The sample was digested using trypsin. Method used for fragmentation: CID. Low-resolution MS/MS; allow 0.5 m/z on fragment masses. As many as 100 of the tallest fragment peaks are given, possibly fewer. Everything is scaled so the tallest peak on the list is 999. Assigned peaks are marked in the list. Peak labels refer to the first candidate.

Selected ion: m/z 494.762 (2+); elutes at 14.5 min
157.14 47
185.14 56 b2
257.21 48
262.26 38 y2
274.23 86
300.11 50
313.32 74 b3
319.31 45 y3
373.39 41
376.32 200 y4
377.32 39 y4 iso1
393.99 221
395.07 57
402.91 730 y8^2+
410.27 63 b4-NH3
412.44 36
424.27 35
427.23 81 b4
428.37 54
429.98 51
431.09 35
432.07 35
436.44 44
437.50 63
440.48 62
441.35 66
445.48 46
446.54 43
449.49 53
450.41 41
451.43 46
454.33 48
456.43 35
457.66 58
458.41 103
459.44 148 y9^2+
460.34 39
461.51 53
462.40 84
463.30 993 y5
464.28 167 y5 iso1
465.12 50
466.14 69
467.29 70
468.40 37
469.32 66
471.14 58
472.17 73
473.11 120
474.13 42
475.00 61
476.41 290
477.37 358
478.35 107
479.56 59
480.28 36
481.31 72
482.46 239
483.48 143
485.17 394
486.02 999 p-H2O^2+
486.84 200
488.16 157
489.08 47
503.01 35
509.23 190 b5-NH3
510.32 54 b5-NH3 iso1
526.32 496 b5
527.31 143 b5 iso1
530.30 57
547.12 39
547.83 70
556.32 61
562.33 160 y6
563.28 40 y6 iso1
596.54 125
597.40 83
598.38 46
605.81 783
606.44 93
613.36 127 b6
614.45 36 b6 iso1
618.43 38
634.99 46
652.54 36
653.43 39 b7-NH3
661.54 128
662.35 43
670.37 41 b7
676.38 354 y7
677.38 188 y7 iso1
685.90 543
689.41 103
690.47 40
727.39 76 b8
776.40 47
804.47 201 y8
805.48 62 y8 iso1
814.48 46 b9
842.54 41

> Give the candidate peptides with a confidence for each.
#1 ALQNVSGGSR (confidence 99%)